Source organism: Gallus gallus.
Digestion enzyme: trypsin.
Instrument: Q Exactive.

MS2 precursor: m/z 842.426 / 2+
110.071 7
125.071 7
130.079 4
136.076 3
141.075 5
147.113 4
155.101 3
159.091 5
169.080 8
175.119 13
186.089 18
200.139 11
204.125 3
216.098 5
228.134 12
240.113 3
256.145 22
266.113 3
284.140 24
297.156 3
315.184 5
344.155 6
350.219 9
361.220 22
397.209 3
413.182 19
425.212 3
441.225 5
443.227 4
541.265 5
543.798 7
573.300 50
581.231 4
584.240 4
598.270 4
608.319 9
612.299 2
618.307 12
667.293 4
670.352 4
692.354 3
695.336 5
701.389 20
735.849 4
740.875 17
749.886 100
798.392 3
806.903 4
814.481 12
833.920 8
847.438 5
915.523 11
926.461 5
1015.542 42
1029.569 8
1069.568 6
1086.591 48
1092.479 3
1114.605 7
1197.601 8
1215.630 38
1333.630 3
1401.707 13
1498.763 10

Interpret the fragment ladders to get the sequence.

The precursor has m/z 842.426 and charge 2+, which gives a neutral mass of 1682.837 Da.

y series from the C-terminal end, starting value H2O + H+ (19.018):
y1 175.119: +156.101 = R
y3 361.220: +186.101 = a mass that would fit S + V
y5 573.300: +212.080 = a mass that would fit D + P
y6 701.389: +128.089 = K
y7 814.481: +113.092 = L/I
y8 915.523: +101.042 = T
y9 1029.569: +114.046 = N
y10 1086.591: +57.022 = G
y11 1215.630: +129.039 = E
y12 1401.707: +186.077 = W
y13 1498.763: +97.056 = P
Delta mass, final y ion to intact peptide (MH+): 185.08 = a mass that would fit A + N, or G + Q

b-ion series, N-terminus onward, starting at 1.007 (a proton):
b2 186.089: +185.082 = a mass that would fit A + N, or G + Q
b ion 598.270: +412.181 = a stretch that the mass alone does not identify

Reading, N- to C-terminus: [gap 185.082]PWEGNTLK[gap 212.080][gap 186.101]R (unresolved stretches are given as masses). L stands for leucine or isoleucine, which have the same mass.

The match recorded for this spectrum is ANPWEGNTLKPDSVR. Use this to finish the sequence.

AN weighs 185.080, for the gap of 185.082.
PD weighs 212.080, for the gap of 212.080.
SV weighs 186.100, for the gap of 186.101.
The whole peptide comes to 1682.838 Da, against 1682.837 measured.

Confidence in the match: very strong
Annotated peaks: [(749.886, "y13++"), (573.300, "y5"), (1086.591, "y10"), (1215.630, "y11"), (284.140, "int. PW"), (361.220, "y3"), (256.145, "int. PW-CO"), (701.389, "y6"), (413.182, "int. PWE"), (186.089, "b2"), (740.875, "y13-H2O++"), (175.119, "y1"), (1401.707, "y12"), (814.481, "y7"), (915.523, "y8"), (1498.763, "y13"), (608.319, "y11++"), (1029.569, "y9"), (833.920, "p-NH3++"), (543.798, "y10++"), (1069.568, "y10-NH3"), (159.091, "W immonium"), (216.098, "int. NT"), (581.231, "b5-NH3"), (806.903, "y14++"), (598.270, "b5"), (798.392, "y14-NH3++"), (692.354, "y12-H2O++"), (266.113, "b3-NH3")]
Probable second peptide in the scan: NLSQQVPAVESQTVGK, 2+, precursor 842.95. Ions: y1 147.113, b2 228.134, b4 443.227, b6 670.352, y10 1015.542, y11 1114.605